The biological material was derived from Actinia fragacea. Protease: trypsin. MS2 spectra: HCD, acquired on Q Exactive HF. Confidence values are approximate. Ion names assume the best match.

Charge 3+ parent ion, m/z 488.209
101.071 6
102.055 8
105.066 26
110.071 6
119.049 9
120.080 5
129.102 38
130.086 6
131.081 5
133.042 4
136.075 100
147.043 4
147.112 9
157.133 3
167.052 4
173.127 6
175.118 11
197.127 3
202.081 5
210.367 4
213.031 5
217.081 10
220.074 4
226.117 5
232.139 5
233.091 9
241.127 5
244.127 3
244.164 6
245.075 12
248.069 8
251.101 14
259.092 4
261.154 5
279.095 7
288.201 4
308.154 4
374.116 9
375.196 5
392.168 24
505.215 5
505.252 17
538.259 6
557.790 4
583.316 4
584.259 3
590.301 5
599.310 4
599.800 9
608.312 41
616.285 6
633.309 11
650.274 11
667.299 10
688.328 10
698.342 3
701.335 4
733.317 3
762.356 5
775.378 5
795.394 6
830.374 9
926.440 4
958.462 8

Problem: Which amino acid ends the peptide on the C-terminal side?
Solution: K, that is, lysine.

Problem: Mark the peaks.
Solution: y1 at 147.112 | y2 at 261.154 | y2(2+) at 131.081 | y3 at 375.196 | y4 at 538.259 | y5 at 667.299 | y6 at 795.394 | y7 at 926.440 | y10(2+) at 650.274 | b2 at 279.095 | y1-18 at 129.102 | y1-17 at 130.086 | y2-17 at 244.127 | a2 at 251.101 | int. DEE at 374.116 | Imm-E at 102.055 | Imm-Y at 136.075

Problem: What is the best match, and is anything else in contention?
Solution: YDEEMKEYNNK, 99%

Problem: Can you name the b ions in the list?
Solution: b2.

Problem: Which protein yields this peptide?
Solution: High mobility group protein B1-like (LOC116304372, A0A6P8IS26, Actinia tenebrosa), residues 165 to 175.